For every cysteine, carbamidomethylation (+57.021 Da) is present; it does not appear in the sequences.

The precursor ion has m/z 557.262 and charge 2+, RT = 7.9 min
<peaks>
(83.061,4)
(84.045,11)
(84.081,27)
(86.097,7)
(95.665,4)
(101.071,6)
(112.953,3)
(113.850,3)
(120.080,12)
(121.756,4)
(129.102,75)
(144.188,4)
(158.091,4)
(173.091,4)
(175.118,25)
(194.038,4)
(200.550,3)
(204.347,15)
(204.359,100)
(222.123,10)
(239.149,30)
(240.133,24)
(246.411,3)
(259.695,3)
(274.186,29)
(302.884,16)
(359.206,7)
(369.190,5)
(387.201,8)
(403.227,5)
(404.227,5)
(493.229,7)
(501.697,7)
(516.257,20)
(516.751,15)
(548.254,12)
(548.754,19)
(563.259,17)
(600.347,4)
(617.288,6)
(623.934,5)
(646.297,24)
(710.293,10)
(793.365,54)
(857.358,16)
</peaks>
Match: QKFM(ox)CEVR
P(correct): 0.99
Molecular formula: C46H76N14O14S2; Cleavages seen: 7 of 7; From protein: ATP-dependent RNA helicase A (Dhx9, O70133); Location: 32-39; Order not shown by the fragments: none
Labelled peaks: 175.12 (y1), 274.19 (y2), 403.23 (y3), 563.26 (y4), 710.29 (y5), 857.36 (y6), 493.23 (y7++), 404.23 (b3), 158.09 (y1-NH3), 646.30 (y5-CH4SO), 793.37 (y6-CH4SO), 239.15 (b2-H2O), 240.13 (b2-NH3), 387.20 (b3-NH3), 101.07 (a1), 548.25 (parent-H2O++), 84.05 (imm(E-H2O)), 84.08 (imm(K-NH3)), 120.08 (imm(F))

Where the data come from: The material is from Mus musculus. Sample conditions: treatment: anti-DBT antibody pull-down. Digestion enzyme: trypsin. The peptide ions were fragmented by HCD; the mass spectrometer was Q Exactive.